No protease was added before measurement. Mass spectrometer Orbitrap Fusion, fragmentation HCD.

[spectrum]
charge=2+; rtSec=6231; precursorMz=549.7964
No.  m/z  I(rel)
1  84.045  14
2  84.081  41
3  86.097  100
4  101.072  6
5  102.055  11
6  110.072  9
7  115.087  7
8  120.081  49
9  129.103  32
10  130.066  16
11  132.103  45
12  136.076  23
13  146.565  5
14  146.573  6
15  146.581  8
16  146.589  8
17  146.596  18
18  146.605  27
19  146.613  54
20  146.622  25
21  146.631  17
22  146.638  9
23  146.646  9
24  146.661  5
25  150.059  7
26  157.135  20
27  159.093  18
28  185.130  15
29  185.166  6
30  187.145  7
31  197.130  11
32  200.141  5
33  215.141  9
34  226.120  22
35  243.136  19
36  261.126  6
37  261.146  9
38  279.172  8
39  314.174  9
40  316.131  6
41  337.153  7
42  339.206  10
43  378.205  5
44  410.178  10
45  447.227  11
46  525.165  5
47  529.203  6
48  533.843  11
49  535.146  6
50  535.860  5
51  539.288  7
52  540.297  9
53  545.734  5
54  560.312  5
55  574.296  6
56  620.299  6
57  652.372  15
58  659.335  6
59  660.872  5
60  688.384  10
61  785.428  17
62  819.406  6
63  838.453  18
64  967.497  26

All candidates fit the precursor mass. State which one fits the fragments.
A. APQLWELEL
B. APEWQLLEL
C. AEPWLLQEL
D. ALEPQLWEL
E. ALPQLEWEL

Selected: D, ALEPQLWEL. Count of matched b and y ions: 4 for A, 4 for B, 4 for C, 11 for D and 7 for E.

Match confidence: secure, 99%
Ions assigned:
132.103,y1
261.146,y2
447.227,y3
560.312,y4
785.428,y6
185.130,b2
314.174,b3
539.288,b5
652.372,b6
838.453,b7
967.497,b8
243.136,y2-H2O
157.135,a2
339.206,internal-PQL
84.045,Imm-E-H2O
86.097,Imm-L/I
101.072,Imm-Q
102.055,Imm-E
159.093,Imm-W